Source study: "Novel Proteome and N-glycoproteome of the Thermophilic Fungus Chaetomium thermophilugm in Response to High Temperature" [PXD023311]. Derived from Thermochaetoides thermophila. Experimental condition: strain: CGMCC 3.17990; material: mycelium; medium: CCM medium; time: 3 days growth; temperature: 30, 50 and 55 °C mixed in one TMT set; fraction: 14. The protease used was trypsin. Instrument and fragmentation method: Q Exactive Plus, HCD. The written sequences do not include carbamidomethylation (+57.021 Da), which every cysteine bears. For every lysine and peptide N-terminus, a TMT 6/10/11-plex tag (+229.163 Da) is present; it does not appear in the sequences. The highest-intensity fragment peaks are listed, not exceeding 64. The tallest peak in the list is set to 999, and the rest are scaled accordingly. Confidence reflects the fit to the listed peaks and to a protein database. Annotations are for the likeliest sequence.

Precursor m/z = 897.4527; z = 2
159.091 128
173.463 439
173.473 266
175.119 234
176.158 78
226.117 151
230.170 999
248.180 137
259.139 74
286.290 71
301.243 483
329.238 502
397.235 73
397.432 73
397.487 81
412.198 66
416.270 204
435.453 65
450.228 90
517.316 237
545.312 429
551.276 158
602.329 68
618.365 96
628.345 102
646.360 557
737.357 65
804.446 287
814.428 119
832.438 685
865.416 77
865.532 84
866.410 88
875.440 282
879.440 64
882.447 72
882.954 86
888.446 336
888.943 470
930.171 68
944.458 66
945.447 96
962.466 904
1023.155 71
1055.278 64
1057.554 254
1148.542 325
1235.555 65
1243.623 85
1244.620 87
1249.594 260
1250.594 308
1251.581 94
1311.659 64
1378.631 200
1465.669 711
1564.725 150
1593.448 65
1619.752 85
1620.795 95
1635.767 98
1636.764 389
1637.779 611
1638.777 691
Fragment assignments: 230.17 = whole tag, 962.47 = y8, 1465.67 = y12, 832.44 = b5, 646.36 = b4, 329.24 = b1, 301.24 = a1, 888.94 = p-NH3^2, 545.31 = b3, 888.45 = p-H2O^2, 1148.54 = y9, 1250.59 = y10+i, 804.45 = a5, 1249.59 = y10, 1057.55 = b7, 517.32 = a3, 175.12 = y1, 416.27 = b2, 1378.63 = y11, 551.28 = y5, 226.12 = PQ internal, 159.09 = W immonium, 814.43 = b5-H2O, 628.35 = b4-H2O, 618.37 = a4, 945.45 = y8-NH3, 450.23 = y4, 1244.62 = b8+i, 1243.62 = b8, 865.42 = y7, 259.14 = y2-NH3, 412.20 = WPQ internal, 944.46 = y8-H2O, 737.36 = y6
Sequences that fit:
#1 VSETWPQWTSSTR: 99%
Elemental formula: C77[13C]4H121N20[15N]O25 | Calculated mass: 1792.8947 Da | Cleavages seen: 10 of 12 | Protein's organism: Chaetomium thermophilum | Observed mass: 1792.891 Da